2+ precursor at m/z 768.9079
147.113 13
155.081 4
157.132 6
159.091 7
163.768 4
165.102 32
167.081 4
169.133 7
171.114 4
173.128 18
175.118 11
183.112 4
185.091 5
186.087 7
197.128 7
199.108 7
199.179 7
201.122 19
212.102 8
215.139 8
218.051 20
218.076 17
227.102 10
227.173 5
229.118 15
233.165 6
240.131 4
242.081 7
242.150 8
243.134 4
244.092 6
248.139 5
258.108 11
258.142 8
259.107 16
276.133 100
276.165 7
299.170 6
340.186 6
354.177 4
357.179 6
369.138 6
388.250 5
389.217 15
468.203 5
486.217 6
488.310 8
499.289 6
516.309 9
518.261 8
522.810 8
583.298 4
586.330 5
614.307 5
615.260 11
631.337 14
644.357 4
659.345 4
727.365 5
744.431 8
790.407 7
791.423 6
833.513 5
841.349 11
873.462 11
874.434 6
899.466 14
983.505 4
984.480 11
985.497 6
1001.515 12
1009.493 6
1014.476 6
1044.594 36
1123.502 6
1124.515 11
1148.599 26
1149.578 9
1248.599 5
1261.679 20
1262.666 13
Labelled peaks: y1 at 147.11; a2 at 248.14; y2-NH3 at 258.14; b2-NH3 at 259.11; b2 at 276.13; int LDQ at 357.18; y3 at 388.25; b3 at 389.22; int QELD at 486.22; y4-NH3 at 499.29; y4 at 516.31; int IFQE at 518.26; y5-NH3 at 614.31; y5 at 631.34; y6 at 744.43; y7 at 873.46; y8-H2O at 983.51; y8-NH3 at 984.48; y8 at 1001.52; y9 at 1148.60; b9 at 1149.58; y10 at 1261.68; b10 at 1262.67
Match: FQIFQELDQLQK
Match confidence: 99%
PTMs: none; Molecular formula: C71H109N17O21; Monoisotopic mass: 1535.7984 Da; Matched intensity: 40%; Cleavages seen: 10 of 11; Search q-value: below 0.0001

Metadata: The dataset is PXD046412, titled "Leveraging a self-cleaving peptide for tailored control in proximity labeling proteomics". Biological source: Homo sapiens. Sample details: material: cells; extract: streptavidin pull-down of biotinylated proteins. Proteins were proteolysed with trypsin. Run on Q Exactive HF. Multiply charged fragments may be listed at their singly charged m/z, since the data were charge-deconvoluted.